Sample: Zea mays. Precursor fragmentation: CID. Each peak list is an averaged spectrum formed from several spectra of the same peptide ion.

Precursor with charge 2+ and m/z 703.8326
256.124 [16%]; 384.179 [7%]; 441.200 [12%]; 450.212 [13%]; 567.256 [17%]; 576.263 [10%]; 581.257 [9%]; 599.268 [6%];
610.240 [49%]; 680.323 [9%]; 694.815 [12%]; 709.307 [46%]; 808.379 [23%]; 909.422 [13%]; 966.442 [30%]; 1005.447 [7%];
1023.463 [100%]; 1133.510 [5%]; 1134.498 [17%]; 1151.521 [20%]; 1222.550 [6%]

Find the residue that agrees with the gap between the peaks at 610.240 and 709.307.
The spacing comes out at 99.067. That corresponds to valine (V), residue mass 99.068.

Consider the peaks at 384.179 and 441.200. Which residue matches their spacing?
Peak-to-peak difference 57.021; matches glycine (G), residue mass 57.021.

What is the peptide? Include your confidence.
[Acetyl]-AAAQGGTVVC[Carbamidomethyl]SSEK (confidence 99%)

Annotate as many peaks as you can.
y4 (450.212), y5 (610.240), y6 (709.307), y7 (808.379), y8 (909.422), y9 (966.442), y10 (1023.463), y11 (1151.521), y11(2+) (576.263), y12 (1222.550), b3 (256.124), b4 (384.179), b5 (441.200), b7 (599.268), y10-H2O (1005.447), y11-H2O (1133.510), y11-NH3 (1134.498), y11-H2O(2+) (567.256), b7-H2O (581.257), b8-H2O (680.323), p-H2O(2+) (694.815)

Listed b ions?
b3, b4, b5 and b7.

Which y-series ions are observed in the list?
y4, y5, y6, y7, y8, y9, y10, y11 and y12.